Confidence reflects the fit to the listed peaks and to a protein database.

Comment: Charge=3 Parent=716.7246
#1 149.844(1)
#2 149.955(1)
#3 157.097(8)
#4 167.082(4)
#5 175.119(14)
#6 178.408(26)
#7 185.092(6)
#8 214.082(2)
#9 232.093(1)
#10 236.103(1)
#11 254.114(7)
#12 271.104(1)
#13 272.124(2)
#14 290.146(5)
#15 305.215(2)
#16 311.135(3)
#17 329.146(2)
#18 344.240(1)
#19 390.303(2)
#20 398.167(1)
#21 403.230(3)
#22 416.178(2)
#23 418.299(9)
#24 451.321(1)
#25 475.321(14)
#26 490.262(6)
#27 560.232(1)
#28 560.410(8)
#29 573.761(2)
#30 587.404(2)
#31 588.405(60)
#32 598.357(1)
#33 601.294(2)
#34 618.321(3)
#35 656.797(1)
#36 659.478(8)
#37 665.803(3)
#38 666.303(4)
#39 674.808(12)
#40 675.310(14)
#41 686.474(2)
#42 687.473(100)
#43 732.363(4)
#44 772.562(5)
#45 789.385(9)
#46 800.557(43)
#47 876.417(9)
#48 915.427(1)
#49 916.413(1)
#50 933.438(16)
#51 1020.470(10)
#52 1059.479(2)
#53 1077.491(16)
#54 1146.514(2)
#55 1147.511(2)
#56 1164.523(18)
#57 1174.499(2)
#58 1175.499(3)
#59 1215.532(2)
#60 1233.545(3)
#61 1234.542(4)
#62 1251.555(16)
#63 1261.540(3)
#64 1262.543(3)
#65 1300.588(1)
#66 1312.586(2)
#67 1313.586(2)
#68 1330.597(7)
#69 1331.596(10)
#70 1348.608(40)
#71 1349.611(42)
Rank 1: (tmtpro)-LGLVIPSSGSGSGNQSIDR 99%
Formula: C84[13C]7H155N25[15N]2O32 | Backbone bonds with an ion: 18 of 18 | Protein: Zinc finger and BTB domain-containing protein 21 (ZBTB21, Q9ULJ3) | Location: 313-331 | Organism: Homo sapiens | Measured neutral mass: 2147.152 Da
Matched peaks:
  687.473 b4
  588.405 b3
  800.557 b5
  1349.611 y14 13C
  1348.608 y14
  1164.523 y12
  933.438 y9
  1077.491 y11
  1251.555 y13
  175.119 y1
  675.310 y14^2 13C
  475.321 b2
  674.808 y14^2
  1020.470 y10
  1331.596 y14-18 13C
  789.385 y7
  876.417 y8
  418.299 b1
  560.410 a3
  157.097 PS-28 internal
  659.478 a4
  1330.597 y14-18
  254.114 PSS-18 internal
  185.092 PS internal
  490.262 y4
  772.562 a5
  290.146 y2
  666.303 y14-18^2 13C
  167.082 PS-18 internal
  732.363 y6
  1234.542 y13-18 13C
  665.803 y14-18^2
  1233.545 y13-18
  618.321 y5
  403.230 y3
  1146.514 y12-18
  1147.511 y12-18 13C
  416.178 PSSGS internal
  390.303 a1
  305.215 cleaved tag
  272.124 PSS internal
  573.761 y12-18^2
  1059.479 y11-18
  214.082 SSG-18 internal
  329.146 PSSG internal
  601.294 y5-17
  232.093 SSG internal
  916.413 y9-17
  915.427 y9-18

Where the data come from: This one is from Homo sapiens. The sample: strain: HCT116; material: cell lysate; extract: soluble fraction after 48-58 °C heat gradient; multiplexed treatments: water control, O-acetyl-ADP-ribose, ADP-ribose, nicotinamide, NAD, AMP (1 mM each). Digestion: trypsin. Recorded with HCD fragmentation (instrument: Orbitrap Fusion Lumos).